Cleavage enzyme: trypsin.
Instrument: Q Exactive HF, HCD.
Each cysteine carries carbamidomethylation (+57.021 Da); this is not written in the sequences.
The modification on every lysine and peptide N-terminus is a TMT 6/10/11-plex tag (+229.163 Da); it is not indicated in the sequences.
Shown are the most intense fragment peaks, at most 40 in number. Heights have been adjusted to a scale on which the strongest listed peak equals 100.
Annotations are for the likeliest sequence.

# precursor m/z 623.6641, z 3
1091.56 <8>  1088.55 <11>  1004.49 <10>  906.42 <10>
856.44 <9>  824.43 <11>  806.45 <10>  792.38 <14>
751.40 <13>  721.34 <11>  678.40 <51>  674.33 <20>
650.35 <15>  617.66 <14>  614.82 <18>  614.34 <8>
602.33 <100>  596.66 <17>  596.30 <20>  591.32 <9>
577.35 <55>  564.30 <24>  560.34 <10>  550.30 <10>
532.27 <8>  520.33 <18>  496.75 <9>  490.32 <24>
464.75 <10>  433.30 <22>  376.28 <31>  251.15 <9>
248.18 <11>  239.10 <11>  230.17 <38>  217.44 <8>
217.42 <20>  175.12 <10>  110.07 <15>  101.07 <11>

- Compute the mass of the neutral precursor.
  1867.970 Da [(m/z − 1.00728) × 3].

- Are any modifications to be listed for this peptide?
  Yes, it has oxidation on M4.

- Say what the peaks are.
  101.07,imm. Q
230.17,tag ion
251.15,b2²⁺
376.28,y1
433.30,y2
496.75,b6²⁺
520.33,y3
532.27,b7²⁺
577.35,y4
596.30,b8²⁺
602.33,precursor-CH4SO³⁺
617.66,precursor-H2O³⁺
678.40,y5
806.45,y6

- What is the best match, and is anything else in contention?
  RDLM(ox)ACAQTGSGK
Confidence in the match: almost certain, 99%